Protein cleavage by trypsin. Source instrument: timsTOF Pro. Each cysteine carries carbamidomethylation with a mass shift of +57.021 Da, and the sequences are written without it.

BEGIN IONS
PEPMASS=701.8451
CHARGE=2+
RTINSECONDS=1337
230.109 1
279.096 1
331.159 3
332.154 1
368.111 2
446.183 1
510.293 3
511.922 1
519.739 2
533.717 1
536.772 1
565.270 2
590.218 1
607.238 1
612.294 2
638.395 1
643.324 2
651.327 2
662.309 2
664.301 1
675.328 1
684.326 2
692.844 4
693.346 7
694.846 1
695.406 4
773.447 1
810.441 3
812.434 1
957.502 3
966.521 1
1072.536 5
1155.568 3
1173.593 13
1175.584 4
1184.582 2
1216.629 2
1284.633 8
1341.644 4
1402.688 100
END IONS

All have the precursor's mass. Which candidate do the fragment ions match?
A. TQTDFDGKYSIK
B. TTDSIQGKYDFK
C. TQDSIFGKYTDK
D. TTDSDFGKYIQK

Candidate A, TQTDFDGKYSIK.

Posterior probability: 99%
Peak labels:
mz,ion
510.293,y4
638.395,y5
695.406,y6
810.441,y7
957.502,y8
1072.536,y9
536.772,y9^2
1173.593,y10
651.327,y11^2
230.109,b2
331.159,b3
446.183,b4
1155.568,y10-H2O
1284.633,y11-NH3
519.739,b9-H2O^2
692.844,p-H2O^2
693.346,p-NH3^2
1402.688,p